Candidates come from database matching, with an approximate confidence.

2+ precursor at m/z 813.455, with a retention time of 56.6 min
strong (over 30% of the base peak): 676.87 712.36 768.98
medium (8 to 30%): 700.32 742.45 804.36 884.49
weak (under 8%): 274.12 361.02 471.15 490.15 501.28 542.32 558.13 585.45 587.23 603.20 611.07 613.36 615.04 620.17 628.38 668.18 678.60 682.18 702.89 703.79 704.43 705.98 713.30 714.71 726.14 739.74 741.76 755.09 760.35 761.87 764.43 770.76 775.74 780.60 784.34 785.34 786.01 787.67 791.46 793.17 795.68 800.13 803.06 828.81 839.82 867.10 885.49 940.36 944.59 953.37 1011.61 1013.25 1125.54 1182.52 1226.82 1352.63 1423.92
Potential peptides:
- (+229.16)-GLAAAEPTANGGLALA (prob. 99%)
Mods: a TMT 6/10/11-plex tag on the N-terminus; Chemical formula: C68[13C]4H121N18[15N]O23; Calculated monoisotopic mass: 1624.8987 Da; Matched intensity: 14%; Protein match: Neutral amino acid transporter B(0) (SLC1A5, Q15758); Location: 11-26; Organism: Homo sapiens; Precursor neutral mass: 1624.895 Da; Peptide ends: one end was not made by the enzyme; Residues the ladder does not order: G1-A5, P7-T8, G11-L13, A14-A16
Fragment matches: 884.49 y10; 613.36 b5; 742.45 b6; 940.36 b8; 1011.61 b9; 1125.54 b10; 1352.63 b13; 804.36 parent-H2O^2; 885.49 y10 13C

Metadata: Sample from Homo sapiens. Sample conditions: material: nuclear lysate; extract: streptavidin enrichment of biotin-tagged chromatin proteins. The digesting enzyme was trypsin. Instrument: LTQ Orbitrap; fragmentation: CID. Fragment masses are of low resolution, good to about 0.5 m/z.